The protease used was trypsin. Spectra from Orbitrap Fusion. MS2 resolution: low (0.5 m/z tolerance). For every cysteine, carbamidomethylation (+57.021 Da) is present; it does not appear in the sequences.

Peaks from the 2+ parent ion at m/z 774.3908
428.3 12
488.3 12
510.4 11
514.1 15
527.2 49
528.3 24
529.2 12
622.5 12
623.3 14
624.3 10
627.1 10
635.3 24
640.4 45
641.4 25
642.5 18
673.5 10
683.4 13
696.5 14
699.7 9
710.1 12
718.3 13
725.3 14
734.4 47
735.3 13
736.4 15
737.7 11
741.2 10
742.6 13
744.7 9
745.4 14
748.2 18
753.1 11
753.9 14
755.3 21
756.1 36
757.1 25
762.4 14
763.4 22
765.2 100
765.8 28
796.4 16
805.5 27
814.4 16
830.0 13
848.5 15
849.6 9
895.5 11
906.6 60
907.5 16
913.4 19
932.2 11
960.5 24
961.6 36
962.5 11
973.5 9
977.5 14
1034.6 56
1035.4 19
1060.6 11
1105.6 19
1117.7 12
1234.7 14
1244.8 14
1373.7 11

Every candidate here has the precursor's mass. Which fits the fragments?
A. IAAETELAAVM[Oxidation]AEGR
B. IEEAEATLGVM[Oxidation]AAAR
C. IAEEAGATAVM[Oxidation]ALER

IAEEAGATAVM[Oxidation]ALER (C).

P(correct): 0.99
What each peak is:
ion	m/z
y4	488.3
b5	514.1
y5	635.3
b8-H2O	725.3
y6	734.4
y6 iso1	735.3
prec-H2O^2+	765.2
b9-H2O	796.4
y7	805.5
b9	814.4
b10-H2O	895.5
y8	906.6
y8 iso1	907.5
b10	913.4
y9-NH3	960.5
y9	977.5
y10	1034.6
y10 iso1	1035.4
b11	1060.6
y11	1105.6
y12	1234.7
b13	1244.8
b14	1373.7